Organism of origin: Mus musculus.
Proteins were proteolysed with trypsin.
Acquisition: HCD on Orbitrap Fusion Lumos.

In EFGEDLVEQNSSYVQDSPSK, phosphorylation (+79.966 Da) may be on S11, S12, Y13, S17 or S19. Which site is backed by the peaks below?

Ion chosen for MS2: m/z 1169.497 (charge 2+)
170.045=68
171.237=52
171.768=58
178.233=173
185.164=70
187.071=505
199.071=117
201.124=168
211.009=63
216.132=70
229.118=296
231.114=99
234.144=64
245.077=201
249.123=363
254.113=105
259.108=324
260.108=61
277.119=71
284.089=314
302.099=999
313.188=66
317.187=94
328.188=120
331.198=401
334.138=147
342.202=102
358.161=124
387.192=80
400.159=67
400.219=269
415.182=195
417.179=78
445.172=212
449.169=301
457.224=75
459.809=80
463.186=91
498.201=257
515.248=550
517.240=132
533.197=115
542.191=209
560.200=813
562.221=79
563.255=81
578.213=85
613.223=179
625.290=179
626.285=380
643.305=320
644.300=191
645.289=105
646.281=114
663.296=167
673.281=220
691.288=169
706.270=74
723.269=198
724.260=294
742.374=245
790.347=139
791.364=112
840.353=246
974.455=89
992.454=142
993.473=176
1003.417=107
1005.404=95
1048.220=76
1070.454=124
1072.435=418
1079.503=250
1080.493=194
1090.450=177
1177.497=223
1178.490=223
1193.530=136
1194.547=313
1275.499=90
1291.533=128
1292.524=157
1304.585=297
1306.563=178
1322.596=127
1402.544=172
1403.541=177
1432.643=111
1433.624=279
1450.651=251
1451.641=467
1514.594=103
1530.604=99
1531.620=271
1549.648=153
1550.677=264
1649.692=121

S17 bears the modification, and the peptide is EFGEDLVEQNSSYVQDS[Phospho]PSK. The signal assigned to y(2) at 234.144 and y(3) at 331.198 is compatible with S17 and not with S19. y(4) at 498.201, y(5) at 613.223 and y(7) at 840.353: consistent with S17, not with Y13. There is a fit between y(4) at 498.201, y(5) at 613.223 and y(7) at 840.353 and S17, and none between y(4) at 498.201, y(5) at 613.223 and y(7) at 840.353 and S12.

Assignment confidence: 0.98
Explained peaks:
| m/z | ion |
|---|---|
| 187.07 | int(GE) |
| 201.12 | int(DL-CO) |
| 216.13 | y(2)-H2O |
| 229.12 | int(DL) |
| 234.14 | y(2) |
| 245.08 | int(ED) |
| 249.12 | a(2) |
| 259.11 | b(2)-H2O |
| 277.12 | b(2) |
| 284.09 | int(GED-H2O) |
| 302.10 | int(GED) |
| 313.19 | y(3)-H2O |
| 328.19 | int(DLV) |
| 331.20 | y(3) |
| 334.14 | b(3) |
| 342.20 | int(LVE) |
| 358.16 | int(EDL) |
| 400.22 | y(4)-H3PO4 |
| 415.18 | int(GEDL) |
| 445.17 | b(4)-H2O |
| 449.17 | int(FGED) |
| 463.19 | b(4) |
| 498.20 | y(4) |
| 515.25 | y(5)-H3PO4 |
| 560.20 | b(5)-H2O |
| 578.21 | b(5) |
| 613.22 | y(5) |
| 643.31 | y(6)-H3PO4 |
| 663.30 | a(6) |
| 673.28 | b(6)-H2O |
| 691.29 | b(6) |
| 723.27 | y(6)-H2O |
| 724.26 | y(6)-NH3 |
| 742.37 | y(7)-H3PO4 |
| 790.35 | b(7) |
| 840.35 | y(7) |
| 992.45 | y(9)-H3PO4 |
| 1003.42 | y(8) |
| 1072.44 | y(9)-H2O |
| 1079.50 | y(10)-H3PO4 |
| 1090.45 | y(9) |
| 1177.50 | y(10) |
| 1178.49 | y(10) iso1 |
| 1193.53 | y(11)-H3PO4 |
| 1291.53 | y(11) |
| 1402.54 | y(12)-NH3 |
| 1403.54 | y(12)-NH3 iso1 |
| 1450.65 | y(13)-H3PO4 |
| 1530.60 | y(13)-H2O |
| 1531.62 | y(13)-NH3 |